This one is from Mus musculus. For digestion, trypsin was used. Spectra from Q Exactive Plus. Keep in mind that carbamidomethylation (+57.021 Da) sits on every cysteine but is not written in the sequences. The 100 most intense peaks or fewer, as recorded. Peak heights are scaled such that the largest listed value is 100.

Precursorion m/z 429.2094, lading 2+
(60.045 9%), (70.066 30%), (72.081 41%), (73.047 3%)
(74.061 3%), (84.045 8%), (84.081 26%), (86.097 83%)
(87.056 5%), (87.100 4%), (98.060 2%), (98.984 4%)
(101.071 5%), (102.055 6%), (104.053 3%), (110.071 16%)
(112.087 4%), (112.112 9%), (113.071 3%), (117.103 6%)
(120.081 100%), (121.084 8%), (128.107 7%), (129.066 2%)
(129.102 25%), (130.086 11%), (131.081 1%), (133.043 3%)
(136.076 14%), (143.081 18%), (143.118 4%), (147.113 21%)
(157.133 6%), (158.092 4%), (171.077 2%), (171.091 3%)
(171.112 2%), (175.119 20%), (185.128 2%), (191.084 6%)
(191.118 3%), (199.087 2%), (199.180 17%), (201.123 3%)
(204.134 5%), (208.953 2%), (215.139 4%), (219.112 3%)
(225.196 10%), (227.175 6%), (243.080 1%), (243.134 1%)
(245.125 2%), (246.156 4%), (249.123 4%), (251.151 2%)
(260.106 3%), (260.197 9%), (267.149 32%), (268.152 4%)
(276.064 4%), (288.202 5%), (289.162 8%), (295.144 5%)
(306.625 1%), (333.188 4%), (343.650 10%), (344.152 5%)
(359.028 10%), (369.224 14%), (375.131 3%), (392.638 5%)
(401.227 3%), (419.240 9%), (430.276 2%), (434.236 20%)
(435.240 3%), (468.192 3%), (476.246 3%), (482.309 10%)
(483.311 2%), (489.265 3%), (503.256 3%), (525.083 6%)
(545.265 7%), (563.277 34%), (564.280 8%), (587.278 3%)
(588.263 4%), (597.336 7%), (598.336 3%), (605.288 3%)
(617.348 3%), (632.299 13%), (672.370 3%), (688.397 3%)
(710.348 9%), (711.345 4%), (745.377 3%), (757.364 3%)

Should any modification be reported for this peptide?
Modifications to report: none.

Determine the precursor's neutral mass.
856.404 Da, the result of (m/z minus 1.00728) times 2.

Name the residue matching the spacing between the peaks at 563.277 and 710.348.
The gap is 147.071, which matches phenylalanine (F), residue mass 147.068.

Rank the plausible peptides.
FFETASR - very strong

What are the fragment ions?
175.119 y1, 333.188 y3, 434.236 y4, 563.277 y5, 710.348 y6, 295.144 b2, 158.092 y1-NH3, 245.125 y2-NH3, 545.265 y5-H2O, 267.149 a2, 60.045 Imm-S, 74.061 Imm-T, 84.045 Imm-E-H2O, 102.055 Imm-E, 112.087 Imm-R-NH3, 120.081 Imm-F, 121.084 Imm-F isotope, 268.152 a2 isotope, 435.240 y4 isotope, 564.280 y5 isotope, 711.345 y6 isotope

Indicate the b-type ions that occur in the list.
b2.